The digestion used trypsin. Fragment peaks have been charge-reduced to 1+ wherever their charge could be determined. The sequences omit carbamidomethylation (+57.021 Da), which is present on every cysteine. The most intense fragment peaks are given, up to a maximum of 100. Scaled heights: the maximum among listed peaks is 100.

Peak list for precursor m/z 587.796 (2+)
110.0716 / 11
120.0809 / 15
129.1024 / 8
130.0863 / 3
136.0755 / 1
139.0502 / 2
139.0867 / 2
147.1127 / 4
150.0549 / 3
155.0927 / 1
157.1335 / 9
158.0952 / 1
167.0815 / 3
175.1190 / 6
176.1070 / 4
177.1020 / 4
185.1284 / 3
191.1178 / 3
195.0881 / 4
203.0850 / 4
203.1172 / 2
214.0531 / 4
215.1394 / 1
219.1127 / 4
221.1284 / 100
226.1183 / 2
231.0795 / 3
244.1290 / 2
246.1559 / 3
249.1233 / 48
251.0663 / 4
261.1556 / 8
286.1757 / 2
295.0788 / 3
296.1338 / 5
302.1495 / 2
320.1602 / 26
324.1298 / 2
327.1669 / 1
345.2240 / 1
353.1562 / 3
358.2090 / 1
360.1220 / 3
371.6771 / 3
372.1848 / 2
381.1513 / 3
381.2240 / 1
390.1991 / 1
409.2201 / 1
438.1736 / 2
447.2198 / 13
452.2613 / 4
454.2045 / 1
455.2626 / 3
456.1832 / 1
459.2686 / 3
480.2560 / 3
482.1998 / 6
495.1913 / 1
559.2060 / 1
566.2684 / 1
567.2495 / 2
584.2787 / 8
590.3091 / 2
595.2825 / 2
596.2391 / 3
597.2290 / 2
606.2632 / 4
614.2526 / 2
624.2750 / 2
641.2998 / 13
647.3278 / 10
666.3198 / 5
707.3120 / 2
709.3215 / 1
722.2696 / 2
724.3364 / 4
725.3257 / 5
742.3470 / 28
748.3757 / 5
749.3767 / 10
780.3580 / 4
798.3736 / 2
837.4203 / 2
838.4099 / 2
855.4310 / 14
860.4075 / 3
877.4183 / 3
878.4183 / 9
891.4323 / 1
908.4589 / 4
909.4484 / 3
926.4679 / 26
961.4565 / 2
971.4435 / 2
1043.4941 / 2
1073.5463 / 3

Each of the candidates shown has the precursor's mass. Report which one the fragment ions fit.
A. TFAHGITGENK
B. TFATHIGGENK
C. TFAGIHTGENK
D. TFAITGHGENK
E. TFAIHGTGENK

TFAITGHGENK, listed as D. Series b and y, matched ions: 9 for A, 9 for B, 9 for C, 13 for D and 11 for E.

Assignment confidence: 99%
Marked peaks: y1 = 147.1127; y2 = 261.1556; y3 = 390.1991; y4 = 447.2198; y5 = 584.2787; y6 = 641.2998; y7 = 742.3470; y7++ = 371.6771; y8 = 855.4310; y9 = 926.4679; y10 = 1073.5463; b2 = 249.1233; b3 = 320.1602; y1-H2O = 129.1024; y1-NH3 = 130.0863; y2-NH3 = 244.1290; y3-H2O = 372.1848; y5-H2O = 566.2684; y5-NH3 = 567.2495; y6-NH3 = 624.2750; y7-H2O = 724.3364; y7-NH3 = 725.3257; y8-H2O = 837.4203; y8-NH3 = 838.4099; y9-H2O = 908.4589; y9-NH3 = 909.4484; b3-H2O = 302.1495; a2 = 221.1284; int AI-CO = 157.1335; int AI = 185.1284; int FA-CO = 191.1178; int GH = 195.0881; int IT = 215.1394; int FA = 219.1127; int AIT = 286.1757; int TGH = 296.1338; int HGE = 324.1298; int TGHG = 353.1562; int GHGE = 381.1513; int ITGH = 409.2201; int HGEN = 438.1736; immonium H = 110.0716; immonium F = 120.0809